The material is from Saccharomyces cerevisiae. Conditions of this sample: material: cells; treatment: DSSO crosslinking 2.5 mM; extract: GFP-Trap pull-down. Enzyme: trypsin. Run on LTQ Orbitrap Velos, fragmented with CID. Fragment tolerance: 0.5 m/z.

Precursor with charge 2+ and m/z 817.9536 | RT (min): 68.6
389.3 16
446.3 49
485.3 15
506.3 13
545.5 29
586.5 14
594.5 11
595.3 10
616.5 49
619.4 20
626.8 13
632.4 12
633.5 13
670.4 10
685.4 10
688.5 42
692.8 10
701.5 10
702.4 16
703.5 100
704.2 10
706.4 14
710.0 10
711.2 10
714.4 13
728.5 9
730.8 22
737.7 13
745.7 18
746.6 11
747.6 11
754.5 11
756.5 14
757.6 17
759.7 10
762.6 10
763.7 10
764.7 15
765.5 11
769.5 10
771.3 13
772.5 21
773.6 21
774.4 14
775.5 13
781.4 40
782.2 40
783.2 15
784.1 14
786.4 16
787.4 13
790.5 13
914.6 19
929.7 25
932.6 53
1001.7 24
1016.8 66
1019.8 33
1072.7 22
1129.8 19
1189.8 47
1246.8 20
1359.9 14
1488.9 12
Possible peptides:
  DVQYLSILSAVGLEK - confident
Formula: C74H123N17O24; Theoretical neutral mass: 1633.8927 Da; Precursor error: -0.0 ppm; From protein: Kexin (KEX2, P13134); Protein positions: 409-423; Protein's organism: Saccharomyces cerevisiae; Observed mass: 1633.893 Da
Fragment assignments:
389.3 16 y3
446.3 49 y4
485.3 15 unknown
506.3 13 b4
545.5 29 y5
586.5 14 unknown
594.5 11 unknown
595.3 10 unknown
616.5 49 y6
619.4 20 b5
626.8 13 unknown
632.4 12 unknown
633.5 13 unknown
670.4 10 unknown
685.4 10 unknown
688.5 42 b6-H2O
692.8 10 unknown
701.5 10 unknown
702.4 16 unknown
703.5 100 y7
704.2 10 unknown
706.4 14 b6
710.0 10 unknown
711.2 10 y13²⁺
714.4 13 unknown
728.5 9 unknown
730.8 22 unknown
737.7 13 unknown
745.7 18 unknown
746.6 11 unknown
747.6 11 unknown
754.5 11 unknown
756.5 14 unknown
757.6 17 unknown
759.7 10 unknown
762.6 10 unknown
763.7 10 unknown
764.7 15 unknown
765.5 11 unknown
769.5 10 unknown
771.3 13 unknown
772.5 21 unknown
773.6 21 unknown
774.4 14 unknown
775.5 13 unknown
781.4 40 unknown
782.2 40 unknown
783.2 15 unknown
784.1 14 unknown
786.4 16 unknown
787.4 13 unknown
790.5 13 unknown
914.6 19 b8-H2O
929.7 25 y9
932.6 53 b8
1001.7 24 b9-H2O
1016.8 66 y10
1019.8 33 b9
1072.7 22 b10-H2O
1129.8 19 y11
1189.8 47 b11
1246.8 20 b12
1359.9 14 b13
1488.9 12 b14